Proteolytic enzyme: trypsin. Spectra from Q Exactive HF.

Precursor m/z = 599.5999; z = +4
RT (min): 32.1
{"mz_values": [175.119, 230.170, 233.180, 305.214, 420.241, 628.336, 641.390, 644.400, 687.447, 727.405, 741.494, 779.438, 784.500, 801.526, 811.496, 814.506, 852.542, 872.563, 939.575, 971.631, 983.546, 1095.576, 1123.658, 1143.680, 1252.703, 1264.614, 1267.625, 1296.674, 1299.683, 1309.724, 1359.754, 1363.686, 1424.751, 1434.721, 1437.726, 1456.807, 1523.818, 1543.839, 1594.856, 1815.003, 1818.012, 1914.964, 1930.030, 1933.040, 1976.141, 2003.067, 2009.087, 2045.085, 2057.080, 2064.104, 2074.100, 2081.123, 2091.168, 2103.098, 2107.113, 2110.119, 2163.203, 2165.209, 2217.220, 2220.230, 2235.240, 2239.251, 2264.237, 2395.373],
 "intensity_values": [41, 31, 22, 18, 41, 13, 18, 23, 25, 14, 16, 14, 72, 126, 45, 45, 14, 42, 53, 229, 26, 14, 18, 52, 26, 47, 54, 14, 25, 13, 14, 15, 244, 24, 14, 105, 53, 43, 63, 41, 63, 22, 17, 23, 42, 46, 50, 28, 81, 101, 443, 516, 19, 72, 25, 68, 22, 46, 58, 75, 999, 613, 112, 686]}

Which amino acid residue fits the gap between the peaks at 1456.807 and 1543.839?
Between the peaks lies a gap of 87.032, matching serine (S), for which the residue mass is 87.032.

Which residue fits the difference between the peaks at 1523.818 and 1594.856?
Measured gap 71.038 versus residue mass 71.037: a match to alanine (A).

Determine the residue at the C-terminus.
Arginine, written R.

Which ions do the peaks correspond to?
{"175.119": "y1", "801.526": "y4", "872.563": "y5", "971.631": "y6", "1143.680": "y8", "1359.754": "y10", "1456.807": "y11", "1543.839": "y12", "1976.141": "y13", "420.241": "b1", "852.542": "b2", "939.575": "b3", "1123.658": "b5", "1252.703": "b6", "1309.724": "b7", "1424.751": "b8", "1523.818": "b9", "1594.856": "b10", "687.447": "y3-17", "784.500": "y4-17", "2395.373": "precursor", "305.214": "cleaved tag"}

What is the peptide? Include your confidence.
1. (+304.21)-DK(+304.21)SPSEGDVAPPK(+304.21)R, 0.99

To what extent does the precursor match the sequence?
Taking 599.5995 as the calculated m/z, the error equals +0.7 ppm.

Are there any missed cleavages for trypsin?
The missed-cleavage count is 2, with no cut after K2 and K13.